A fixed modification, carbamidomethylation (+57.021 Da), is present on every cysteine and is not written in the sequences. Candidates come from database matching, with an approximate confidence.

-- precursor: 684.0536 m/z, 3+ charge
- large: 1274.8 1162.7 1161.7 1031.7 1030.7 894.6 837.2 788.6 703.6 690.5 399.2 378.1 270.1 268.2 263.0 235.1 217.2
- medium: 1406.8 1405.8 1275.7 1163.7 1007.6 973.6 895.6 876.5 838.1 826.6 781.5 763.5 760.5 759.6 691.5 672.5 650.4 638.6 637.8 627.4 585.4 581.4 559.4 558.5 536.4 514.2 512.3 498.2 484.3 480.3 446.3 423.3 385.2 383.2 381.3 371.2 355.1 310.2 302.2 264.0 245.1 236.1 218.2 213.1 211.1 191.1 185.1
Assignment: FDDPGLMLMGFK[+8.0142]PLVLLK[+8.0142] - almost certain
Modified residues: a heavy SILAC label on K12 and a heavy SILAC label on K18
Mass error: +0.6 ppm
Share of listed intensity explained: 62%
Bonds covered: 13 of 17
Precursor neutral mass: 2049.139 Da
Order taken from the database: F1-D2, G5-L6, P13-L14, L17-K18
Fragment matches: [(268.2, "y2"), (381.3, "y3"), (191.1, "y3^2"), (480.3, "y4"), (690.5, "y6"), (826.6, "y7"), (973.6, "y8"), (1030.7, "y9"), (1161.7, "y10"), (581.4, "y10^2"), (1274.8, "y11"), (637.8, "y11^2"), (1405.8, "y12"), (703.6, "y12^2"), (788.6, "y14^2"), (837.2, "y15^2"), (558.5, "y15^3"), (894.6, "y16^2"), (263.0, "b2"), (378.1, "b3"), (245.1, "b2-18"), (514.2, "b5-18"), (235.1, "a2"), (672.5, "y6-18 or b12-17^2"), (691.5, "y6 isotope"), (1031.7, "y9 isotope"), (1162.7, "y10 isotope"), (1275.7, "y11 isotope"), (1406.8, "y12 isotope")]

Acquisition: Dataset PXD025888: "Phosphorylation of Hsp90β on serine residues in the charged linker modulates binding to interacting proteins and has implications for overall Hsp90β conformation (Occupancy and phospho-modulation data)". Organism(s): Homo sapiens. Measured on Orbitrap Fusion. The fragment scans are low resolution (about ±0.5 m/z).